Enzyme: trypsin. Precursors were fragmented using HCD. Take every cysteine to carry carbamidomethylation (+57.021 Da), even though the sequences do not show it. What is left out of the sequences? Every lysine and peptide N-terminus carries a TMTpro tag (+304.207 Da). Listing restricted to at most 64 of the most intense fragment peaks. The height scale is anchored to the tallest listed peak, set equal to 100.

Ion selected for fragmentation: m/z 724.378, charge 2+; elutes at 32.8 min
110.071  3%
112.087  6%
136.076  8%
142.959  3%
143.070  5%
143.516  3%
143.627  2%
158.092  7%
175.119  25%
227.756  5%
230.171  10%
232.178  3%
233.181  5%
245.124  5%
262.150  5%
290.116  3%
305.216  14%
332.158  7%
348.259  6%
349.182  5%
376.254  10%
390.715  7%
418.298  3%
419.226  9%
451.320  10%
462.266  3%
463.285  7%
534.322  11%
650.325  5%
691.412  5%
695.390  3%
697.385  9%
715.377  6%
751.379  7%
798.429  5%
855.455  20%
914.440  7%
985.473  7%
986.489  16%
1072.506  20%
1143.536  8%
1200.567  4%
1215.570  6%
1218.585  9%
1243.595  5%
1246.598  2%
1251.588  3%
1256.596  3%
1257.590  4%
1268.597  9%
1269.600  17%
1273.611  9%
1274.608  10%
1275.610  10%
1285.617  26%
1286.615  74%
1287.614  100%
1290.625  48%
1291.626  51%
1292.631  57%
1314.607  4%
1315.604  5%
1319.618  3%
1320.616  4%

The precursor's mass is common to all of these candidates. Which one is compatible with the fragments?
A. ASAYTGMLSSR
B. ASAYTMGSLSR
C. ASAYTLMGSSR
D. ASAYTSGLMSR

The answer is ASAYTGMLSSR, option A. The b and y ion matches total 16 for A, 14 for B, 13 for C and 12 for D.

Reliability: 99%
What each peak is: 112.087 -> Imm-R-NH3 | 136.076 -> Imm-Y | 158.092 -> y1-NH3 | 175.119 -> y1 | 245.124 -> y2-NH3 | 262.150 -> y2 | 290.116 -> TGM internal | 305.216 -> whole tag | 332.158 -> y3-NH3 | 348.259 -> a1 | 349.182 -> y3 | 376.254 -> b1 | 462.266 -> y4 | 463.285 -> b2 | 534.322 -> b3 | 650.325 -> y6 | 697.385 -> b4 | 715.377 -> precursor-H2O++ | 751.379 -> y7 | 798.429 -> b5 | 855.455 -> b6 | 914.440 -> y8 | 985.473 -> y9 | 986.489 -> b7 | 1072.506 -> y10